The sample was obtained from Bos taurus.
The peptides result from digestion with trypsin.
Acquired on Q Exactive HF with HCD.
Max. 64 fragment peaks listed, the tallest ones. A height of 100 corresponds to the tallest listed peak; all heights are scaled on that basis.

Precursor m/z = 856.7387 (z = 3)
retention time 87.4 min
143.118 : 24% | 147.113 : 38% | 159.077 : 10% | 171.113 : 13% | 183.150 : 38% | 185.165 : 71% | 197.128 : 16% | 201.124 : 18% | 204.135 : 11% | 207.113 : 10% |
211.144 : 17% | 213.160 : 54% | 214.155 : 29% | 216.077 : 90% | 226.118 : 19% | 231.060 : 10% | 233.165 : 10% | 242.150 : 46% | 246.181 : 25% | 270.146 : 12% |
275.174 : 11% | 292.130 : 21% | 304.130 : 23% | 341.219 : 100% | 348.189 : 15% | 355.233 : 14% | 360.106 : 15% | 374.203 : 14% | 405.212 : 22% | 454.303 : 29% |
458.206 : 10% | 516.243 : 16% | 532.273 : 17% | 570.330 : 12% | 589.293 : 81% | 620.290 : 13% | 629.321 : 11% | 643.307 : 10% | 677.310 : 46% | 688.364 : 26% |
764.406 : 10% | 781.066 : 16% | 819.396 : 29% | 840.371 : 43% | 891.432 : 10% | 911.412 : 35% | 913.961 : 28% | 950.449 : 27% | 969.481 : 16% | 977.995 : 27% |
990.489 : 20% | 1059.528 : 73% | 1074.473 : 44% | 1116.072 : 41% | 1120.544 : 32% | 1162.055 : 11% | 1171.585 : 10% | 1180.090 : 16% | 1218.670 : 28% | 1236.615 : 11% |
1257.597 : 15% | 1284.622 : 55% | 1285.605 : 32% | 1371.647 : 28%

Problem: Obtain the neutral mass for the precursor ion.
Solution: It comes to 2567.194 Da, via (m/z − 1.00728) × 3.

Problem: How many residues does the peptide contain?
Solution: Number of residues: 23.

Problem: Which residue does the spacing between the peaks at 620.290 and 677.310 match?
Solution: Spacing 57.020 -> glycine (G), residue mass 57.021.

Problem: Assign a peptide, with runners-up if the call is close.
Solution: SAMSVQSSLVMYPIYAYGSEEQK
ID confidence: confident
Other possibilities: none in contention

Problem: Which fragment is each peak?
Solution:
147.113  y1
159.077  b2
275.174  y2
458.206  b5-H2O
620.290  y5
677.310  y6
840.371  y7
891.432  b9
911.412  y8
990.489  b10
1074.473  y9
1284.622  y11

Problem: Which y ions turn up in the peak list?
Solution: y1, y2, y5, y6, y7, y8, y9 and y11.

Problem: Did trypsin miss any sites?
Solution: No missed cleavages.